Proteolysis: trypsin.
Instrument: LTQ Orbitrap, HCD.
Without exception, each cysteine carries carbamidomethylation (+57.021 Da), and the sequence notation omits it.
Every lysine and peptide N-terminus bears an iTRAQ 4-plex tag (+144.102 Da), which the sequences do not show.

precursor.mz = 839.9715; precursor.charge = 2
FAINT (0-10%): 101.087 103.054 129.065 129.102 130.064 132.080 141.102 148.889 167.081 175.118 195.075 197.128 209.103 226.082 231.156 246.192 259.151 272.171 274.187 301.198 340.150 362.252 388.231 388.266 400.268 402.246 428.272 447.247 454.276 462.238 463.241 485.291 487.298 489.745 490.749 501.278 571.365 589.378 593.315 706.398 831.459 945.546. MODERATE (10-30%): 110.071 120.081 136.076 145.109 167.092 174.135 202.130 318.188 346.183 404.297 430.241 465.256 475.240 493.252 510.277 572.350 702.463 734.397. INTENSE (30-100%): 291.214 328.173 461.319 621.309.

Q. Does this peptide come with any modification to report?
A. No, nothing to report.

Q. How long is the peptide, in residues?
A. Peptide length = 13 residues.

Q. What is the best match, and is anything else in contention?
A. GGSFQLNELQGLK
Certainty: 99%

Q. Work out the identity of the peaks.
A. immonium F = 120.081 | cleaved tag = 145.109 | a1 = 174.135 | b1 = 202.130 | a2 = 231.156 | b2 = 259.151 | y1-NH3 = 274.187 | y1 = 291.214 | a3 = 318.188 | b3-H2O = 328.173 | b3 = 346.183 | y2 = 404.297 | y3 = 461.319 | a4 = 465.256 | b4-H2O = 475.240 | b4 = 493.252 | y4-H2O = 571.365 | y4-NH3 = 572.350 | y4 = 589.378 | a5 = 593.315 | b5 = 621.309 | y5 = 702.463 | a6 = 706.398 | b6 = 734.397 | parent-NH3²⁺ = 831.459 | y7 = 945.546